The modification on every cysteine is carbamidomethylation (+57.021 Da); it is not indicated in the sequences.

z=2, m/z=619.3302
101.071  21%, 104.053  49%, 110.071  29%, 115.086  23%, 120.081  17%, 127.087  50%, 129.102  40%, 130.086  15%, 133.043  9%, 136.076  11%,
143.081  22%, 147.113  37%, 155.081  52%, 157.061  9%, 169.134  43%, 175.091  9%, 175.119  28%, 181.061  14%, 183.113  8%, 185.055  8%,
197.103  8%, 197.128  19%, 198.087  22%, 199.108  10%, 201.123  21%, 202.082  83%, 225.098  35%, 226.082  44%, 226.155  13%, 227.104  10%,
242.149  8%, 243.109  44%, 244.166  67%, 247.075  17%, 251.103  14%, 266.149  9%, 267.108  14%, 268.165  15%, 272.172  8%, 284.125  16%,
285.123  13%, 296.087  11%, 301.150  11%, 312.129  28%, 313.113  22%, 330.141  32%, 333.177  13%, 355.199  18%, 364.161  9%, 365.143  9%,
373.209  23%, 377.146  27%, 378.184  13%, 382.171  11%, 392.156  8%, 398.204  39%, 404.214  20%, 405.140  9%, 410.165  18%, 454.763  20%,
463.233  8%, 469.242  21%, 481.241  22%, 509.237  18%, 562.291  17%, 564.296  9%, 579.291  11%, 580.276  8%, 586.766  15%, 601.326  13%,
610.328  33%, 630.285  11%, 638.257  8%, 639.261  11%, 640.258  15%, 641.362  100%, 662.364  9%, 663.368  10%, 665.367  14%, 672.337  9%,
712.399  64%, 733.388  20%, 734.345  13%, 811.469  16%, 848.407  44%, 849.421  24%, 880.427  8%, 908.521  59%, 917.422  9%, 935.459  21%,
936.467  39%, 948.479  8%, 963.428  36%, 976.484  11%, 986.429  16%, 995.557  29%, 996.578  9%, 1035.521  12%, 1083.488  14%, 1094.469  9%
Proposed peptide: QNSPVAPTAQPK 99%
Modified residues: none
Mass error: -0.3 ppm
Bond coverage: 7 of 11
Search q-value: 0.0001
Species: Homo sapiens
Annotated peaks: 641.362 y(6), 244.166 y(2), 712.399 y(7), 908.521 y(9), 243.109 b(2), 226.082 b(2)-NH3, 129.102 y(1)-H2O, 398.204 internal-NSPV, 147.113 y(1), 225.098 b(2)-H2O, 610.328 prec-H2O²⁺, 330.141 b(3), 995.557 y(10), 312.129 b(3)-H2O, 313.113 b(3)-NH3, 101.071 a(1), 454.763 y(9)²⁺, 355.199 y(3)-NH3, 509.237 b(5)-NH3, 410.165 b(4)-NH3, 811.469 y(8), 268.165 internal-PVA, 130.086 y(1)-NH3, 226.155 y(2)-H2O, 976.484 b(10)-H2O, 301.150 internal-TAQ, 579.291 b(6)-H2O, 580.276 b(6)-NH3

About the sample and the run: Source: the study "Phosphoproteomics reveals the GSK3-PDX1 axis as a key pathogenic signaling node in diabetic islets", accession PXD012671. Species listed for the study: Homo sapiens and Mus musculus. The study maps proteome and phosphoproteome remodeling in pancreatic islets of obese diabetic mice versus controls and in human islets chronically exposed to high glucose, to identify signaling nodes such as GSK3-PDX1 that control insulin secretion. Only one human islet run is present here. Recorded for this sample: material: pancreatic islets. Enzyme used for proteolysis: trypsin. How were the spectra acquired? On Q Exactive, using HCD.